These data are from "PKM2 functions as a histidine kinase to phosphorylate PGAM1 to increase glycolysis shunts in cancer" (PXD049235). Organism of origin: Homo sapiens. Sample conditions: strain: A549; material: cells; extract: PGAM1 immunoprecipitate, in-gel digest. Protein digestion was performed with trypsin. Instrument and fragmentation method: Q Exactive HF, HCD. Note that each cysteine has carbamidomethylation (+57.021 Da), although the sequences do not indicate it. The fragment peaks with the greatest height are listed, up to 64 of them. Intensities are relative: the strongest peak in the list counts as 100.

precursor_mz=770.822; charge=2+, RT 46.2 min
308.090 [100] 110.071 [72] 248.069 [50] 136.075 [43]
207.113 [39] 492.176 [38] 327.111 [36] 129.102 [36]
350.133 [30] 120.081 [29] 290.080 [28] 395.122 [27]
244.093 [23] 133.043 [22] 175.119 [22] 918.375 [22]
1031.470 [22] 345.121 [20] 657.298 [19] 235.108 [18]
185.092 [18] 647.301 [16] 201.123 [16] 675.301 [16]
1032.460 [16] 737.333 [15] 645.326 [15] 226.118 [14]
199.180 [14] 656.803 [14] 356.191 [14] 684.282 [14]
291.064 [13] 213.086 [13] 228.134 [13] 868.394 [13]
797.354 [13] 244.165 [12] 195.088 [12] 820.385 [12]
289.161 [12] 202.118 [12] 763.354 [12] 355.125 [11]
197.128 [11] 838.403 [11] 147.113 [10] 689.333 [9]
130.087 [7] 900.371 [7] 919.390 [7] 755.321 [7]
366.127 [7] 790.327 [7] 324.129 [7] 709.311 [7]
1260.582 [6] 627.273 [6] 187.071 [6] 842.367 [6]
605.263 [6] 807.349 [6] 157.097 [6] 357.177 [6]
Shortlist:
1. YADLTEDQLPSCE, 99%
Monoisotopic mass: 1539.6399 Da
Source protein: Phosphoglycerate mutase 1 (PGAM1, P18669)
Residues: 142-154
Precursor neutral mass: 1539.629 Da
Residues the ladder does not order: Y1-A2, L4-Q8, C12-E13
Peak assignments: y2 308.090 | y3 395.122 | y4 492.176 | y5 605.263 | b2 235.108 | b3 350.133 | y2-H2O 290.080 | b6-H2O 675.301 | b7-H2O 790.327 | b8-H2O 918.375 | b9-H2O 1031.470 | b9-NH3 1032.460 | a2 207.113 | PSC-H2O internal 327.111 | PSC internal 345.121 | DQL internal 357.177 | imm. C(cam) 133.043 | imm. Y 136.075